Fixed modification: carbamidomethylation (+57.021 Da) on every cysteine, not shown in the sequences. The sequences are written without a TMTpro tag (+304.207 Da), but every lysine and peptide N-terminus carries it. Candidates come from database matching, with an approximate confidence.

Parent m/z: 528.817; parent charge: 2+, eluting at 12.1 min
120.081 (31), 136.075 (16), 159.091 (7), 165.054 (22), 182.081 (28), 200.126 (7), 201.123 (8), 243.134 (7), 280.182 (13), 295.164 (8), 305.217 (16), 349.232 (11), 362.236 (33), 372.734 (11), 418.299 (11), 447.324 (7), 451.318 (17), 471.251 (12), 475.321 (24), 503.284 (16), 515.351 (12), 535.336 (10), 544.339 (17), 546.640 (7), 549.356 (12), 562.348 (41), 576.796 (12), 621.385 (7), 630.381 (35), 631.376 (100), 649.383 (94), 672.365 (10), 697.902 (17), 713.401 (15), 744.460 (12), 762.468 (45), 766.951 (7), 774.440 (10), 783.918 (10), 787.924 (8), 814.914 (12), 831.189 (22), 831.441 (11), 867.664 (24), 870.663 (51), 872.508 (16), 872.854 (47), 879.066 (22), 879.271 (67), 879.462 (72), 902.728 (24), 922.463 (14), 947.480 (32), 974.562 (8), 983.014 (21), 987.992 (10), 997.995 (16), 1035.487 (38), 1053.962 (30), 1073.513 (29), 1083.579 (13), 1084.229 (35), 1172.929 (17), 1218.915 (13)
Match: GLSSLLY
Confidence in the match: secure, 99%
Modified residues: only the fixed ones; Monoisotopic mass: 1055.6188 Da; Intensity explained: 31%; Bond coverage: 6 of 6; Taxon: Homo sapiens
Peak identities:
* 136.075 = imm Y
* 182.081 = y1
* 295.164 = y2
* 305.217 = intact tag
* 362.236 = b1
* 447.324 = a2
* 475.321 = b2
* 544.339 = b3-18
* 562.348 = b3
* 621.385 = a4
* 631.376 = b4-18
* 649.383 = b4
* 744.460 = b5-18
* 762.468 = b5

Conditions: The sample was taken from Homo sapiens. The proteins had been digested by trypsin. Setup: Orbitrap Astral, HCD.